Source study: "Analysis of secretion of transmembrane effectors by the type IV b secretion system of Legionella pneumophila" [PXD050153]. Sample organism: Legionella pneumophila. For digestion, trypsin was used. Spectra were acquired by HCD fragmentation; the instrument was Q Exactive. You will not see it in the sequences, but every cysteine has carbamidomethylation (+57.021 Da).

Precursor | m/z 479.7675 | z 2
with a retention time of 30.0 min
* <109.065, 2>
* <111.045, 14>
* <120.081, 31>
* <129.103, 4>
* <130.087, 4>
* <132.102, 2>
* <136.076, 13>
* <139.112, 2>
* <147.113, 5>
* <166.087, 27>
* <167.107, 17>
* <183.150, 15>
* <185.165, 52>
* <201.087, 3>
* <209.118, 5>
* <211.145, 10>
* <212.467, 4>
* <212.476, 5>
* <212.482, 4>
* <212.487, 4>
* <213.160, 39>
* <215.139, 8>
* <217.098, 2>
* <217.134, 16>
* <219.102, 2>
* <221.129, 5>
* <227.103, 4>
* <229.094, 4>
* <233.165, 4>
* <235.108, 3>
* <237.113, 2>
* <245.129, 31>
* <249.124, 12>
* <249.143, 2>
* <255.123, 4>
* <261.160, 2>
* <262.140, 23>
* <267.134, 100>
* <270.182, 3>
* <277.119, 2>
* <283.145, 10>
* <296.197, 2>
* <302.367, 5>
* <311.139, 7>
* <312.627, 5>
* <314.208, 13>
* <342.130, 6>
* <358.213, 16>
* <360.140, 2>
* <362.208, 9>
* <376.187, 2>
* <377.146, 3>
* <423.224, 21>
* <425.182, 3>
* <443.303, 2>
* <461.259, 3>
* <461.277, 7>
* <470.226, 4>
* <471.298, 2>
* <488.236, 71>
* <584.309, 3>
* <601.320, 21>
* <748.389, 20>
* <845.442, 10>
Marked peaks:
mz,ion
147.113,y1
262.140,y2
488.236,y4
601.320,y5
748.389,y6
845.442,y7
423.224,y7²⁺
211.145,b2
358.213,b3
471.298,b4
129.103,y1-H2O
130.087,y1-NH3
470.226,y4-H2O
183.150,a2
443.303,a4
342.130,PED internal
584.309,PFIPE internal
120.081,imm. F
Proposed sequence: LPFIPEDK (confidence 99%)
Molecular formula: C46H71N9O13
Monoisotopic mass: 957.5171 Da
Mass error: +3.5 ppm
Explained intensity: 36%
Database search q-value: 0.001
Observed mass: 957.520 Da
Order not fixed by the main ion series: P5-E6